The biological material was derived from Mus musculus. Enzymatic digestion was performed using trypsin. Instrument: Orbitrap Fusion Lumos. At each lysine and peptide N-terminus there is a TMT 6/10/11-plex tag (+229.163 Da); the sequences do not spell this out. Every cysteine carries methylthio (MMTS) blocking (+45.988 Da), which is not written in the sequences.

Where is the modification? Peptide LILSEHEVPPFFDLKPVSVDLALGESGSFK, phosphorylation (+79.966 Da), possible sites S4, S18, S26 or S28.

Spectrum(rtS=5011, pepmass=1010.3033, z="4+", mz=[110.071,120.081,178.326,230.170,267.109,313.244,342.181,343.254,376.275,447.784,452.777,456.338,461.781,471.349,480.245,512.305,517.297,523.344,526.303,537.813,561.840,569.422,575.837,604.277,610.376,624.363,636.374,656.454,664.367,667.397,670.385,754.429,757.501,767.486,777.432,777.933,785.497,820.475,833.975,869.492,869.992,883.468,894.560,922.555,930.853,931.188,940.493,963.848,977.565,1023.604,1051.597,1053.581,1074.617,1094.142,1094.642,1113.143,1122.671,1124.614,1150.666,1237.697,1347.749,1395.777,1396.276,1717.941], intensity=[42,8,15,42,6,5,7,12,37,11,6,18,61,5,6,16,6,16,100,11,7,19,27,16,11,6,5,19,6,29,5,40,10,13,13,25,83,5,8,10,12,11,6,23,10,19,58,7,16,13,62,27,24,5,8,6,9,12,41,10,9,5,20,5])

The ion evidence from y_5 at 754.429, y_7 at 940.493 and y_8 at 1053.581 matches a modified S18 and not a modification on S26. A modification at S18 accounts for y_4 at 667.397, y_5 at 754.429 and y_7 at 940.493, whereas one at S28 does not. Supporting ion data: b_7++ at 526.303, b_5 at 785.497 and b_7 at 1051.597. Fit: S18, not S4. Assigned site S18: LILSEHEVPPFFDLKPVS(+79.97)VDLALGESGSFK.

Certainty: 99%
Marked peaks:
110.071 → H immonium
120.081 → F immonium
230.170 → tag ion
267.109 → internal EH
342.181 → internal PPF
343.254 → b_1
376.275 → y_1
452.777 → b_6-H2O++
456.338 → b_2
461.781 → b_6++
471.349 → internal LK
517.297 → b_7-H2O++
523.344 → y_2
526.303 → b_7++
569.422 → b_3
575.837 → b_8++
604.277 → internal PPFFD
610.376 → y_3
624.363 → b_9++
656.454 → b_4
667.397 → y_4
754.429 → y_5
757.501 → a_5
767.486 → b_5-H2O
785.497 → b_5
883.468 → y_6
894.560 → a_6
922.555 → b_6
940.493 → y_7
977.565 → internal PFFDLK
1023.604 → a_7
1051.597 → b_7
1053.581 → y_8
1094.142 → y_17-H3PO4++
1094.642 → y_17-H3PO4++ 13C
1122.671 → a_8
1124.614 → y_9
1150.666 → b_8
1237.697 → y_10
1395.777 → y_22-H3PO4++